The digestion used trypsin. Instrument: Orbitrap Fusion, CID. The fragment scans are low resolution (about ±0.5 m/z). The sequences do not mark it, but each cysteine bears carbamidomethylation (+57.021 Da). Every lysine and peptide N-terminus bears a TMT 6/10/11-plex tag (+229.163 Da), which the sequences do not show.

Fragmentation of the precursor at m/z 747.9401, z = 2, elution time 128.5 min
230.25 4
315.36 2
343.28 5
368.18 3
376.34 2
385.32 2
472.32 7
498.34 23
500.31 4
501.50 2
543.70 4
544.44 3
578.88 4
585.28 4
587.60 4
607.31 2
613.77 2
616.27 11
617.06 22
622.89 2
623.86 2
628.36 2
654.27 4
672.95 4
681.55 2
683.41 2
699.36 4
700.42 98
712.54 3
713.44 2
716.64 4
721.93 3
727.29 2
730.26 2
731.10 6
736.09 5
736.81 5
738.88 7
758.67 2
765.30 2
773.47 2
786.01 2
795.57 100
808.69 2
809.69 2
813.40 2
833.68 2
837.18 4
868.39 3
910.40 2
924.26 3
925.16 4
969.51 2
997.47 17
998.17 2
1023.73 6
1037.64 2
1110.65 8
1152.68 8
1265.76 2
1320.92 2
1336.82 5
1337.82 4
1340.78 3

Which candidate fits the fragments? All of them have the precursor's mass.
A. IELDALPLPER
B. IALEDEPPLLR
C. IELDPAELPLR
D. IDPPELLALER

Choice C (IELDPAELPLR).

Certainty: firm, 99%
Annotation:
385.32  y3
498.34  y4
795.57  y7
1023.73  y9
1152.68  y10
343.28  b1
472.32  b2
585.28  b3
700.42  b4
868.39  b6
997.47  b7
1110.65  b8
368.18  y3-NH3